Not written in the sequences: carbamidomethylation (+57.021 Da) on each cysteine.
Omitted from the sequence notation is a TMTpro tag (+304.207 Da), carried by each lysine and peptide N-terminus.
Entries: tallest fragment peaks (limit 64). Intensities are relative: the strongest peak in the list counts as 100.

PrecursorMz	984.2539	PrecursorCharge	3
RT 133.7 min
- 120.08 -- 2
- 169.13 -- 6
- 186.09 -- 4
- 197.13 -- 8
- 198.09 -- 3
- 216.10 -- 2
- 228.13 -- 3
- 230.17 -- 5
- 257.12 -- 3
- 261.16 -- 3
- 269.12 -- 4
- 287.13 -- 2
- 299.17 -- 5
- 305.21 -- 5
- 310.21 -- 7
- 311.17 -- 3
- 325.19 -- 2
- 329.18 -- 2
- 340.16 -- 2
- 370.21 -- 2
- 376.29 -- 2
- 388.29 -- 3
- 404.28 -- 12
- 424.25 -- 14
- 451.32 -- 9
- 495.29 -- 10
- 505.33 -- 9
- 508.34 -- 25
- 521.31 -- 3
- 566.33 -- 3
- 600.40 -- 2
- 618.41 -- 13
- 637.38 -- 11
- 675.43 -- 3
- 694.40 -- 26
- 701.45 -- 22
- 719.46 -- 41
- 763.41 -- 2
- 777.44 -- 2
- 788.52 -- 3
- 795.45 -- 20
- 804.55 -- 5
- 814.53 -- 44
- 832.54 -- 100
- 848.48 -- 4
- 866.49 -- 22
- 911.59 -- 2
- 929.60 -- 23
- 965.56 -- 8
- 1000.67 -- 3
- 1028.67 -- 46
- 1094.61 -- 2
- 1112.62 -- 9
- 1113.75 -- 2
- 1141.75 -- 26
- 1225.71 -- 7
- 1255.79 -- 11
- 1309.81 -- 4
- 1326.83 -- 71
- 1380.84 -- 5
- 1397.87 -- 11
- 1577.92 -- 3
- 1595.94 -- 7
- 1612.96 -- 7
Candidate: VTLTLPVLNAAQSIIFVATGEGK
Conf.: 0.99
Chemical formula: C123[13C]14H230N28[15N]4O38
Precursor error: -0.0 ppm
Bond coverage: 21 of 22
Source protein: 6-phosphogluconolactonase (Pgls, Q9CQ60)
Taxon: Mus musculus
Order not shown by the fragments: Q12-S13
Peak annotations:
- 120.08 -- 2 = immonium F
- 169.13 -- 6 = internal PV-CO
- 186.09 -- 4 = internal NA
- 197.13 -- 8 = internal PV
- 198.09 -- 3 = internal QS-H2O
- 216.10 -- 2 = internal QS
- 228.13 -- 3 = internal LN
- 230.17 -- 5 = none
- 257.12 -- 3 = internal NAA
- 261.16 -- 3 = internal IF
- 269.12 -- 4 = internal AQS-H2O
- 287.13 -- 2 = internal AQS
- 299.17 -- 5 = internal LNA
- 305.21 -- 5 = intact tag
- 310.21 -- 7 = internal LPV
- 311.17 -- 3 = internal QSI-H2O
- 325.19 -- 2 = none
- 329.18 -- 2 = internal QSI
- 340.16 -- 2 = none
- 370.21 -- 2 = internal LNAA
- 376.29 -- 2 = a1
- 388.29 -- 3 = none
- 404.28 -- 12 = b1
- 424.25 -- 14 = internal PVLN
- 451.32 -- 9 = y1
- 495.29 -- 10 = internal PVLNA
- 505.33 -- 9 = b2
- 508.34 -- 25 = y2
- 521.31 -- 3 = none
- 566.33 -- 3 = internal PVLNAA
- 600.40 -- 2 = b3-H2O
- 618.41 -- 13 = b3
- 637.38 -- 11 = y3
- 675.43 -- 3 = none
- 694.40 -- 26 = y4
- 701.45 -- 22 = b4-H2O
- 719.46 -- 41 = b4
- 763.41 -- 2 = none
- 777.44 -- 2 = y12 2+
- 788.52 -- 3 = none
- 795.45 -- 20 = y5
- 804.55 -- 5 = a5
- 814.53 -- 44 = b5-H2O
- 832.54 -- 100 = b5
- 848.48 -- 4 = y14 2+
- 866.49 -- 22 = y6
- 911.59 -- 2 = b6-H2O
- 929.60 -- 23 = b6
- 965.56 -- 8 = y7
- 1000.67 -- 3 = a7
- 1028.67 -- 46 = b7
- 1094.61 -- 2 = y8-H2O
- 1112.62 -- 9 = y8
- 1113.75 -- 2 = a8
- 1141.75 -- 26 = b8
- 1225.71 -- 7 = y9
- 1255.79 -- 11 = b9
- 1309.81 -- 4 = b10-NH3
- 1326.83 -- 71 = b10
- 1380.84 -- 5 = b11-NH3
- 1397.87 -- 11 = b11
- 1577.92 -- 3 = none
- 1595.94 -- 7 = none
- 1612.96 -- 7 = b13

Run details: Material from Mus musculus was analysed. Recorded for this sample: material: chondrocytes; extract: total protein (unenriched); fraction: 10. Proteolysis was carried out with trypsin. Measurements were performed with Orbitrap Fusion Lumos as the instrument.